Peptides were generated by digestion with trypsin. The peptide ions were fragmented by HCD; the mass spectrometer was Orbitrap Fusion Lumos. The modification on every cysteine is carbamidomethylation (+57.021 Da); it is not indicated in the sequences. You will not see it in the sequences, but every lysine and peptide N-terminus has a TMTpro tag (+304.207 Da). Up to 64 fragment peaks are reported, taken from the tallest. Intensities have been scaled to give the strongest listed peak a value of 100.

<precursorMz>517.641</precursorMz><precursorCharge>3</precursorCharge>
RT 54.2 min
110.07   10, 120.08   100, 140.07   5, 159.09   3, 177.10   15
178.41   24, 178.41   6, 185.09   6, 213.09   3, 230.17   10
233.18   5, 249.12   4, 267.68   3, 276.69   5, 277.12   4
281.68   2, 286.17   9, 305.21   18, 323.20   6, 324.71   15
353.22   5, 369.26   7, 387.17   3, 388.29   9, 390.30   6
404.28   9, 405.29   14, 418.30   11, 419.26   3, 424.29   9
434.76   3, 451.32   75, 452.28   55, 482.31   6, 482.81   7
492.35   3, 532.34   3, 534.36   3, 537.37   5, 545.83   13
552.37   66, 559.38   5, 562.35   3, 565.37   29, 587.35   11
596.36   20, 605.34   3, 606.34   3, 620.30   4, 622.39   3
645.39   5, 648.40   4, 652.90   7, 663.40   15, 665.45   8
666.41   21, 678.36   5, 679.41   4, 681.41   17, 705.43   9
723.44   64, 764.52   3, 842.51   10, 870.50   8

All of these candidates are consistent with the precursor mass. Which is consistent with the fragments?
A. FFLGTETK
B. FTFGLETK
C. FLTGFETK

Best fit: C
b and y ion matches: 6 for A, 6 for B and 9 for C.

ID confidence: 99%
Peak identities:
| m/z | ion |
|---|---|
| 120.08 | F immonium |
| 451.32 | y1+ |
| 552.37 | y2+ |
| 723.44 | b4+ |
| 452.28 | b1+ |
| 565.37 | b2+ |
| 666.41 | b3+ |
| 305.21 | tag ion |
| 681.41 | y3+ |
| 663.40 | y3-H2O+ |
| 842.51 | a5+ |
| 424.29 | a1+ |
| 705.43 | b4-H2O+ |
| 870.50 | b5+ |
| 276.69 | y2++ |
| 537.37 | a2+ |
| 277.12 | internal FE |
| 648.40 | b3-H2O+ |
| 249.12 | internal FE-CO |
| 267.68 | y2-H2O++ |
| 534.36 | y2-H2O+ |